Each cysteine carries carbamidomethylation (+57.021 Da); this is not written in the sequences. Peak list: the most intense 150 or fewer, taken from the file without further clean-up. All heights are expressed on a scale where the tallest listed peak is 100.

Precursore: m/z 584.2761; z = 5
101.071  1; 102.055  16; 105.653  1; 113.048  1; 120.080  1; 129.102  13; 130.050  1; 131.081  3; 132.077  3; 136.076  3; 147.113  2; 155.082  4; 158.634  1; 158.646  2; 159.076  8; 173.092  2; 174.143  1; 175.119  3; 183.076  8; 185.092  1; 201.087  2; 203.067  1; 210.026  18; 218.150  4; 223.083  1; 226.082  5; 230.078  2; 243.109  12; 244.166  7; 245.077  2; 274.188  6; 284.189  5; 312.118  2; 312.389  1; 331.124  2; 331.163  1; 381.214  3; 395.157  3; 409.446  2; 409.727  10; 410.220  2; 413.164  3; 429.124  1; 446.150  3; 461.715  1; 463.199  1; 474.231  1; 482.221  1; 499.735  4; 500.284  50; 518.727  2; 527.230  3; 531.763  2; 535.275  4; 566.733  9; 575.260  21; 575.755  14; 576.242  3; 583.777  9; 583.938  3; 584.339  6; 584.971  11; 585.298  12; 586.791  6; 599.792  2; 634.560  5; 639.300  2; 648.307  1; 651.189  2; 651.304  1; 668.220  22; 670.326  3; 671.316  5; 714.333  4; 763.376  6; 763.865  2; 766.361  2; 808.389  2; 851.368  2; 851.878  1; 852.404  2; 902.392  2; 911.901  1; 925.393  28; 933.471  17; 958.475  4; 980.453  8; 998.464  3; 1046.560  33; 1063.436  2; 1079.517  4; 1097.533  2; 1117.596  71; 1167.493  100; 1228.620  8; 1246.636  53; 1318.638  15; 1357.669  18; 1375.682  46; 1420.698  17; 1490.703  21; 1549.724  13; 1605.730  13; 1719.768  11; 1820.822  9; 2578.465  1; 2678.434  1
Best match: ASNGNARPETVTNDDEEALDEETKRR (prob. 99%)
Precursor mass error: -0.1 ppm | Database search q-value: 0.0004 | From protein: RNA-binding protein 25 (RBM25, P49756) | Protein positions: 178-203 | Residues whose order the peaks leave open: A1-S2, N3-R7, P8-T10, E21-R25
Annotation:
1117.60: y9
1246.64: y10
1375.68: y11
1046.56: y8
1490.70: y12
1357.67: y11-18
933.47: y7
102.06: imm E
1605.73: y13
243.11: int. GNA
1719.77: y14
409.73: y6^2
1820.82: y15
183.08: int. EA-18
159.08: b2
980.45: b10-18
1228.62: y10-18
671.32: b7
1079.52: b11-18
714.33: b14^2
499.74: b10^2
175.12: y1
131.08: a2
446.15: int. TNDD
998.46: b10
599.79: b12^2
902.39: y15-17^2
173.09: int. EA-28
331.12: int. TND
245.08: int. DE
201.09: int. EA
230.08: int. ND
1097.53: b11
648.31: b13-17^2

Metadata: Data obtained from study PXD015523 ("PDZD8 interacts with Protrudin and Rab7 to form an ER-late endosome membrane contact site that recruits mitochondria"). This one is from Homo sapiens. DSP-crosslinked HCT116 lysates; antibody pull-down on protein G magnetic beads, on-column trypsin digestion, C18 StageTips; 50 cm PepMap column, 140 min gradient, Q Exactive Plus, data-dependent top-10 HCD; MaxQuant/Andromeda peak lists. Digestion enzyme: trypsin. These spectra were measured on Q Exactive Plus. Fragment peaks have been charge-reduced to 1+ wherever their charge could be determined.